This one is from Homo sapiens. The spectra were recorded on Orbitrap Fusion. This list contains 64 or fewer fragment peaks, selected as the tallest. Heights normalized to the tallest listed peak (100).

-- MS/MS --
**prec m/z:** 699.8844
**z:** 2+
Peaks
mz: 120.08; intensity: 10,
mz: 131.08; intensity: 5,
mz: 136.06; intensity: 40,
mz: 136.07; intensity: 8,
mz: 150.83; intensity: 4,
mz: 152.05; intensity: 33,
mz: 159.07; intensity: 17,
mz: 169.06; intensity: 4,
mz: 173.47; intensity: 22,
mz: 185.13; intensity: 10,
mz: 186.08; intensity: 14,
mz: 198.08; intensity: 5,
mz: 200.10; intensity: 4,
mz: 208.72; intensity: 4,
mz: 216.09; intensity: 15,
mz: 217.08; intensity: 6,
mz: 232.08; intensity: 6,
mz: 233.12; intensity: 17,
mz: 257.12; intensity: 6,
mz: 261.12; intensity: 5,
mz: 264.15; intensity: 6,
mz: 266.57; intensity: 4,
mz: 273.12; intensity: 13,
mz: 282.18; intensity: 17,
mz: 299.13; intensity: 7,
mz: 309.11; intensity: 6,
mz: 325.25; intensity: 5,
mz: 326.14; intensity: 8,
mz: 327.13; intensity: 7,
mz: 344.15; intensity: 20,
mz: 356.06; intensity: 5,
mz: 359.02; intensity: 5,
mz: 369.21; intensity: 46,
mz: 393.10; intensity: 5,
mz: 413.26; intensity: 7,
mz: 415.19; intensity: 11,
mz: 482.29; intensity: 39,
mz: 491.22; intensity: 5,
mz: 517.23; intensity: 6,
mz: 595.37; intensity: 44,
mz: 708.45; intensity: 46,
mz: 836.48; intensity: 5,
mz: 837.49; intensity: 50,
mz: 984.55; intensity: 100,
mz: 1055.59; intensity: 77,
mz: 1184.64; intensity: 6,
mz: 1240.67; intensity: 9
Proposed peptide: ASGQAFELILSPR[Label:13C(6)15N(4)] - 99%
Elemental formula: C56[13C]6H101N13[15N]4O19; Explained intensity: 70%; From protein: Stathmin (STMN1, P16949); Taxon: Homo sapiens; Neutral mass: 1397.754 Da
Peak assignments: 984.55 is y8, 1055.59 is y9, 837.49 is y7, 369.21 is y3, 708.45 is y6, 595.37 is y5, 482.29 is y4, 344.15 is b4, 159.07 is b2, 282.18 is y2, 186.08 is GQ internal, 273.12 is SGQ internal, 415.19 is b5, 120.08 is F immonium, 185.13 is y1, 1240.67 is y11, 326.14 is b4-H2O, 327.13 is b4-NH3, 257.12 is GQA internal, 131.08 is a2, 198.08 is b3-H2O, 200.10 is QA internal